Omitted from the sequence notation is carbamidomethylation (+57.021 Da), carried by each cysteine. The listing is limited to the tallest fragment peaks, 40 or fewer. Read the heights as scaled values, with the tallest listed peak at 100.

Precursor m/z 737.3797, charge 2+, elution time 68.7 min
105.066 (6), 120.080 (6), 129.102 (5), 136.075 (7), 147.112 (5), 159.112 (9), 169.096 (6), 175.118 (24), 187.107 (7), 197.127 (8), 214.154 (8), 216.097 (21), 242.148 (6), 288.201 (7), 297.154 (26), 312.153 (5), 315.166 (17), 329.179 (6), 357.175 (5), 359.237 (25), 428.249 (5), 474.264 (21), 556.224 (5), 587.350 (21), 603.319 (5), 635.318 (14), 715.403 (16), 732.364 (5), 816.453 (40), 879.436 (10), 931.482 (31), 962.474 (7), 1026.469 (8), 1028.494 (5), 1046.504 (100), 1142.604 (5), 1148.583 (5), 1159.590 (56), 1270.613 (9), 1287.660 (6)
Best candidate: VSQLDDTQLDAIR - 99%
Modified residues: none; Calculated mass: 1472.7471 Da; Precursor error: -1.5 ppm; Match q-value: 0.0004
Annotated peaks: 159.112 -> a2, 169.096 -> b2-H2O, 175.118 -> y1, 187.107 -> b2, 214.154 -> int(QL-CO), 216.097 -> int(SQ), 242.148 -> int(QL), 288.201 -> y2, 297.154 -> b3-H2O, 315.166 -> b3, 329.179 -> int(SQL), 357.175 -> int(QLD), 359.237 -> y3, 428.249 -> b4, 474.264 -> y4, 587.350 -> y5, 635.318 -> y11-H2O++, 715.403 -> y6, 816.453 -> y7, 931.482 -> y8, 1028.494 -> y9-H2O, 1046.504 -> y9, 1159.590 -> y10, 1270.613 -> y11-NH3, 1287.660 -> y11

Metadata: Proteins were digested with trypsin. The instrument was Q Exactive, and the fragmentation method was HCD.